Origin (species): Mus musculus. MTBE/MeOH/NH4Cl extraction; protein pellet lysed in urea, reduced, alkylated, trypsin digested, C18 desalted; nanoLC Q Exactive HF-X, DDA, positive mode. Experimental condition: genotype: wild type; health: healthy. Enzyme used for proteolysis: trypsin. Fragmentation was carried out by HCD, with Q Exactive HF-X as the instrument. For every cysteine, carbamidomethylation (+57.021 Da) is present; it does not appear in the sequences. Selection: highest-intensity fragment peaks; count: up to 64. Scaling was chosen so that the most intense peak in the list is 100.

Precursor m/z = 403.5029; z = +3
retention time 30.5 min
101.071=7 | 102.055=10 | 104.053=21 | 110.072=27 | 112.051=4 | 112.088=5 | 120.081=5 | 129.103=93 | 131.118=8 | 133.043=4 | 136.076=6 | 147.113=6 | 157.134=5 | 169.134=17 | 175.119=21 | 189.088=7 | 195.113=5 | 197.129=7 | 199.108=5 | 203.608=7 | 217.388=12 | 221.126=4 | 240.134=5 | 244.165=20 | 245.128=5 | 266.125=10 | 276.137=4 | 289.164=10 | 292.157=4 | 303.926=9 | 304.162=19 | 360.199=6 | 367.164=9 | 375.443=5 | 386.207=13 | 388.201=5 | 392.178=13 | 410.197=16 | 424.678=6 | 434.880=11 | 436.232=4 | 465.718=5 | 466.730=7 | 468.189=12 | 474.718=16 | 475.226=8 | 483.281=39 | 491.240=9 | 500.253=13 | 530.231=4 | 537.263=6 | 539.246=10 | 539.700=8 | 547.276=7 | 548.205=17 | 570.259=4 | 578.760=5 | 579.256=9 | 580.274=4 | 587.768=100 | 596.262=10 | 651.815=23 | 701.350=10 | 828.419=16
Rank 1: LCSDHCFNR (confidence 0.99)
Modified residues: only the fixed ones; Chemical formula: C48H73N17O16S2; Calculated mass: 1207.4863 Da; Precursor mass error: +0.5 ppm; Bonds covered: 8 of 8; Protein match: Zinc finger MYM-type protein 2 (Zmym2, Q9CU65)
What each peak is:
ion	m/z
immonium H	110.07
y1+	175.12
y8++	548.21
y7++	468.19
y2+	289.16
y4+	596.26
y5++	367.16
y8-NH3++	539.70
y6++	424.68
immonium F	120.08
immonium R-NH3	112.09
y3+	436.23
immonium C(cam)	133.04